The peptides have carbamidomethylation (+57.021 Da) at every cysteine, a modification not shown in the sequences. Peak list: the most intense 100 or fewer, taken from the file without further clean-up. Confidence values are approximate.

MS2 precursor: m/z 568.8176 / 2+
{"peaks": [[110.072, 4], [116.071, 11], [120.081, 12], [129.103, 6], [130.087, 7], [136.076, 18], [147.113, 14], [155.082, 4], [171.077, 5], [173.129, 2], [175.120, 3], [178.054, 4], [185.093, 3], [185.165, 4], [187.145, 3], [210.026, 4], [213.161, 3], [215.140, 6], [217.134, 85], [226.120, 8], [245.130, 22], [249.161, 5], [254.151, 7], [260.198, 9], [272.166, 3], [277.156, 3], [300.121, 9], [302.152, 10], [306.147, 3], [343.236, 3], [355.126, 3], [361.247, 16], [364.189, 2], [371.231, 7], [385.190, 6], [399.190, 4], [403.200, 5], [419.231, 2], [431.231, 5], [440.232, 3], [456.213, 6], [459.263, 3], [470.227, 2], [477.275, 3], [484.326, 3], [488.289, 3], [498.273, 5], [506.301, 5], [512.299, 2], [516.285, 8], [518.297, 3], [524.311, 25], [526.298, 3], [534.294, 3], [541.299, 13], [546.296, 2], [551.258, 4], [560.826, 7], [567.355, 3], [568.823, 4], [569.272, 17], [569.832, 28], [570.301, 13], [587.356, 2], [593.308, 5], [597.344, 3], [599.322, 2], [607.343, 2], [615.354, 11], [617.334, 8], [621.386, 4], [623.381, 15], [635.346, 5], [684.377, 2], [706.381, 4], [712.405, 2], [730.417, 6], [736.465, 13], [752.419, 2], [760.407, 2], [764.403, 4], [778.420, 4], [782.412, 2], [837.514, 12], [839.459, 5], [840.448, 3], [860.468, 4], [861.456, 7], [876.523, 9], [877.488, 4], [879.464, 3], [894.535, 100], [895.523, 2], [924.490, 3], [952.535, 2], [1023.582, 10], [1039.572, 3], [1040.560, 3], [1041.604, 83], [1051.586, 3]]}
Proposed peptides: {"PSLSMHVLPR": "75%"}
Ion assignments:
y_7+ 839.459
imm H 110.072
y_5+ 621.386
y_1+ 175.120
y_9+ 1039.572
b_2+ 185.093
y_4+ 484.326
y_6+ 752.419
y_8+ 952.535

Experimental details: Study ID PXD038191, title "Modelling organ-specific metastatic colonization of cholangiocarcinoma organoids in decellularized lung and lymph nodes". Derived from Homo sapiens. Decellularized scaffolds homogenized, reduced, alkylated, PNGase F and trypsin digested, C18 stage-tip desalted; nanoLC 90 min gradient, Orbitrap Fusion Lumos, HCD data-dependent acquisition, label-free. Sample details: material: decellularized lung tissue. Protease: trypsin. Spectra were recorded on Orbitrap Fusion Lumos using HCD fragmentation.